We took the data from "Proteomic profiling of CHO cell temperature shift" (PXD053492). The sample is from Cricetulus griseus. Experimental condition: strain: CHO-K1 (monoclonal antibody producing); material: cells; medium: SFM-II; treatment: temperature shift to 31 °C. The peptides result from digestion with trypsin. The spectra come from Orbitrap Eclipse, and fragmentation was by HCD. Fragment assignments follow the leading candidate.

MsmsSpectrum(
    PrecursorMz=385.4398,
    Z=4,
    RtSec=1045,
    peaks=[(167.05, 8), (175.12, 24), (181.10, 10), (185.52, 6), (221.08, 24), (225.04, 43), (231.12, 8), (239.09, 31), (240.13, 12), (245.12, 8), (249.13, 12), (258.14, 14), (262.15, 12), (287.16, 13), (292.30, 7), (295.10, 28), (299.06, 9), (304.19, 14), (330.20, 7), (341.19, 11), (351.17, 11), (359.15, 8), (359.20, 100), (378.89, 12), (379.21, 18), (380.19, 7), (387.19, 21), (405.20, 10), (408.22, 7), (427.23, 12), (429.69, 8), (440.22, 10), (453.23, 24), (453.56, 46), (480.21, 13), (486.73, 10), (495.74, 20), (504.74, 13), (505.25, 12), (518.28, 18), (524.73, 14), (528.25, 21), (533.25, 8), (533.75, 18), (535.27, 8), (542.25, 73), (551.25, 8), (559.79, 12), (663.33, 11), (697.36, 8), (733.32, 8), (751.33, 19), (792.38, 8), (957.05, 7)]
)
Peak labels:
175.12 → y(1)
245.12 → y(2)-NH3
262.15 → y(2)
341.19 → y(3)-H2O
359.20 → y(3)
427.23 → y(8)^2
504.74 → b(8)-H2O^2
533.25 → b(9)-H2O^2
533.75 → b(9)-NH3^2
542.25 → b(9)^2
559.79 → y(10)^2
697.36 → y(7)
Peptide: YQEQHRPSGPPSR (confident, 99%)
Modified residues: none
Formula: C65H99N23O21
Calculated monoisotopic mass: 1537.7386 Da
Precursor error: -5.5 ppm
Share of listed intensity explained: 33%
Bonds covered: 7 of 12